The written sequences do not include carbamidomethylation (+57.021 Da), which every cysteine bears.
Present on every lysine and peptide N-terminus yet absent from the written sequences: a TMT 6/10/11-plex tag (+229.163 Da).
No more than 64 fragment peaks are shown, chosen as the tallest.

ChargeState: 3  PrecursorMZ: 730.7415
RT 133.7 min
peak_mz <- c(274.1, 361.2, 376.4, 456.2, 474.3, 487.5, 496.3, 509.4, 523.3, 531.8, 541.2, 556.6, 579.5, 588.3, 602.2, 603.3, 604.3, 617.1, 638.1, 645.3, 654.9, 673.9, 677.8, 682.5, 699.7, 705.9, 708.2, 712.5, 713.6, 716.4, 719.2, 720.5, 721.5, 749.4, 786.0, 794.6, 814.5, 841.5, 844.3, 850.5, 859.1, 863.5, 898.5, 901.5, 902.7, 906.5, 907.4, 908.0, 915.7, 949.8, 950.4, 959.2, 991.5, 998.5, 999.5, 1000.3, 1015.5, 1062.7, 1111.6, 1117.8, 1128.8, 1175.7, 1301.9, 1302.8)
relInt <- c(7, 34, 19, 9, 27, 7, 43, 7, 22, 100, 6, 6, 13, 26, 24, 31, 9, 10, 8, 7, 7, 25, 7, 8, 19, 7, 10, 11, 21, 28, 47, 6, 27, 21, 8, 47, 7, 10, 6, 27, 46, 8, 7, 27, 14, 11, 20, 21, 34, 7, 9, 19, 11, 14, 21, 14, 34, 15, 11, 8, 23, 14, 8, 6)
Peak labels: 274.1: y2 +VR; 361.2: y3 +S; 474.3: y4 +L; 603.3: y5 +E; 716.4: y6 +L; 844.3: y7 +Q; 901.5: y8 +G; 1015.5: y9 +N; 721.5: y13(2+); 749.4: b5; 863.5: b6 +N; 991.5: b7 +Q; 496.3: b7(2+); 1062.7: b8 +A; 531.8: b8(2+); 1175.7: b9 +L; 588.3: b9(2+); 645.3: b10(2+) +N; 673.9: b11(2+) +G; 794.6: b13(2+) +QL; 859.1: b14(2+) +E; 915.7: b15(2+) +L; 959.2: b16(2+) +S; 456.2: y4-H2O; 998.5: y9-NH3; 1111.6: y10-NH3; 712.5: y13-H2O(2+); 579.5: b9-H2O(2+); 906.5: b15-H2O(2+); 999.5: b17-H2O(2+); 604.3: y5 isotope
Candidate peptides: {"ASTLFNQALNGQLELSVR": "very strong, 99%"}
Mods: only the fixed ones
Calculated mass: 2189.2007 Da
Precursor error: +0.9 ppm
Explained intensity: 63%
Bond coverage: 12 of 17
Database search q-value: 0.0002
Measured neutral mass: 2189.203 Da
Order taken from the database: A1-F5, V17-R18

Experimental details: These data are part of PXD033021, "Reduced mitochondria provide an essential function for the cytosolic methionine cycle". Taxonomy: Paratrimastix pyriformis. Peptides were generated by digestion with trypsin. MS instrument: Orbitrap Fusion | fragmentation: CID. Fragment tolerance: 0.5 m/z.